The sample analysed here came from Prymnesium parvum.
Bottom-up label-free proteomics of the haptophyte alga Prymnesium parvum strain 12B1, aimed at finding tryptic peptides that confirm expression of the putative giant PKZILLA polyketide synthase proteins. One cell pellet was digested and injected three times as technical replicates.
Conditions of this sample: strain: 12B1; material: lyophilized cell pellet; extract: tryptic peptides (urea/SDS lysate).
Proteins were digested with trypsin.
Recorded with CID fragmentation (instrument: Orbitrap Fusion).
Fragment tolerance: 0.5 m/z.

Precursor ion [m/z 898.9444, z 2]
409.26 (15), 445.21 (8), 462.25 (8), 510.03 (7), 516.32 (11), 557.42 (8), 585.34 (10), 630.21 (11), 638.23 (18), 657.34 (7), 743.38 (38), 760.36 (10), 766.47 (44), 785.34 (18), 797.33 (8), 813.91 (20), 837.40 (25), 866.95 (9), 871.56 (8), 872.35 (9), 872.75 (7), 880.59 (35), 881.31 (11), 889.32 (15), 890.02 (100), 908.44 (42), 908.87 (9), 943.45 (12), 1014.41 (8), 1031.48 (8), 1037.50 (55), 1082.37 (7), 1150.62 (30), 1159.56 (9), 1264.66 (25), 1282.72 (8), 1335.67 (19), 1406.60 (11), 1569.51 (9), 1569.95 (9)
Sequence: QVYAANLEAAQQTFSR
Match confidence: 99%
Monoisotopic mass: 1795.8853 Da | Cleavages seen: 11 of 15 | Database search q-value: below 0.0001 | From protein: J domain-containing protein (AB1Y20_012132, A0AB34IPQ1) | Species: Prymnesium parvum | Neutral mass: 1795.874 Da
Peak assignments: 409.26 (y3) | 445.21 (b4-NH3) | 462.25 (b4) | 516.32 (b5-NH3) | 630.21 (b6-NH3) | 638.23 (y5) | 743.38 (b7-NH3) | 760.36 (b7) | 766.47 (y6) | 785.34 (y14 2+) | 837.40 (y7) | 872.35 (b8-NH3) | 889.32 (b8) | 890.02 (parent-H2O 2+) | 908.44 (y8) | 943.45 (b9-NH3) | 1014.41 (b10-NH3) | 1031.48 (b10) | 1037.50 (y9) | 1150.62 (y10) | 1159.56 (b11) | 1264.66 (y11) | 1335.67 (y12) | 1406.60 (y13) | 1569.95 (y14)